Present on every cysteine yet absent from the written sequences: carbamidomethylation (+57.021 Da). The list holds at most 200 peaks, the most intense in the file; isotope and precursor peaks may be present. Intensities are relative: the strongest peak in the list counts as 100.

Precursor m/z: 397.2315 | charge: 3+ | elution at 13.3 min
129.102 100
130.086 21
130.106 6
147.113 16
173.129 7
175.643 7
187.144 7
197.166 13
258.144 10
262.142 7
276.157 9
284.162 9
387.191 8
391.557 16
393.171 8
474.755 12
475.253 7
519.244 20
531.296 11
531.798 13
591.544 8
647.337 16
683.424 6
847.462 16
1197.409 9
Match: KLTSIKNEEK
Estimated probability: 99%
Could also be: n/a
PTMs: none | Elemental formula: C51H92N14O18 | Theoretical neutral mass: 1188.6714 Da | Error: +1.1 ppm | Backbone bonds with an ion: 7 of 9 | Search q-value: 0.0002 | Observed mass: 1188.673 Da
Peak annotations: 129.10 = y1-H2O, 130.09 = y1-NH3, 130.11 = y1-H2O iso1, 147.11 = y1, 258.14 = y2-H2O, 276.16 = y2, 387.19 = y3-H2O, 391.56 = precursor-NH3^3+, 474.76 = y8^2+, 475.25 = y8^2+ iso1, 519.24 = y4, 531.30 = y9^2+, 531.80 = y9^2+ iso1, 647.34 = y5, 847.46 = y7

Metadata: BioID proximity labelling in gametocytes, streptavidin enrichment of biotinylated proteins, then LC-MS/MS proteomics. The sample: organism: Plasmodium falciparum. The digesting enzyme was trypsin. Fragmentation method: HCD.